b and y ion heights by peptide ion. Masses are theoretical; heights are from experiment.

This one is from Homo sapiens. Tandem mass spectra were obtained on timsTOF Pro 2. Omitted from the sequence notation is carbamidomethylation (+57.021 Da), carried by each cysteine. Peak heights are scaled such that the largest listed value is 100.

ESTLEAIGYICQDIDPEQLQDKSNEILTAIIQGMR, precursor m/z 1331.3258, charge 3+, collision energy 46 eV
    306.159;31 [y2]
    363.181;52 [y3]
    491.239;46 [y4]
    560.256;71 [b5]
    604.324;66 [y5]
    631.293;13 [b6]
    717.408;12 [y6]
    744.377;13 [b7]
    787.440;13 [y14++]
    788.445;28 [y7]
    889.492;12 [y8]
    964.462;33 [b9]
    965.525;25 [y17++]
    1077.546;57 [b10]
    1200.115;58 [y21++]
    1244.703;13 [y11]
    1256.657;41 [y22++]
    1317.616;100 [b23++]
    1358.746;27 [y12]
    1365.635;12 [b12]
    1439.158;51 [b25++]
    1458.215;58 [y25++]
    1514.758;13 [y26++]
    1593.746;29 [b14]
    1596.289;25 [y27++]
    1624.800;30 [y28++]
    1694.827;73 [b30++]

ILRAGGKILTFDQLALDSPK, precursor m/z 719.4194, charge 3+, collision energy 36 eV
    244.166;31 [y2]
    331.198;31 [y3]
    348.729;56 [b7++]
    383.277;46 [b3]
    405.271;67 [b8++]
    446.225;42 [y4]
    454.314;42 [b4]
    461.813;58 [b9++]
    559.309;95 [y5]
    568.357;37 [b6]
    585.872;13 [b11++]
    630.346;47 [y6]
    643.385;85 [b12++]
    674.361;49 [y12++]
    696.452;100 [b7]
    707.414;50 [b13++]
    743.430;29 [y7]
    763.956;58 [b14++]
    809.536;32 [b8]
    871.488;76 [y8]
    913.530;26 [b17++]
    922.620;50 [b9]
    986.515;62 [y9]
    1023.667;59 [b10]
    1133.584;56 [y10]
    1234.631;35 [y11]
    1285.763;53 [b12]
    1347.715;41 [y12]

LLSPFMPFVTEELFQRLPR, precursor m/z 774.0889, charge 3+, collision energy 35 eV
    227.175;23 [b2]
    314.207;37 [b3]
    644.854;78 [y10++]
    786.422;54 [b7]
    816.449;57 [y13++]
    816.484;48 [y6]
    881.969;59 [y14++]
    955.503;54 [y15++]
    1004.030;42 [y16++]
    1047.546;100 [y17++]

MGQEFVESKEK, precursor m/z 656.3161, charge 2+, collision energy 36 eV
    276.155;31 [y2]
    317.128;33 [b3]
    404.250;43 [y3]
    446.170;76 [b4]
    491.282;43 [y4]
    593.239;69 [b5]
    620.325;87 [y5]
    692.307;18 [b6]
    719.393;63 [y6]
    821.350;82 [b7]
    866.462;76 [y7]
    995.504;66 [y8]
    1123.563;33 [y9]
    1165.519;100 [b10]
    1180.584;16 [y10]

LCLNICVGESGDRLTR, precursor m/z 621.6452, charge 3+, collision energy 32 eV
    273.180;34 [y4++]
    274.122;68 [b2]
    387.206;38 [b3]
    389.251;32 [y3]
    402.720;10 [y7++]
    495.752;47 [y9++]
    501.249;10 [b4]
    545.286;50 [y10++]
    545.352;21 [y4]
    614.333;9 [b5]
    625.301;67 [y11++]
    681.843;51 [y12++]
    738.865;50 [y13++]
    795.407;100 [y14++]
    804.432;10 [y7]
    875.422;49 [y15++]
    930.454;36 [b8]
    990.496;33 [y9]
    1249.595;9 [y11]
    1362.679;18 [y12]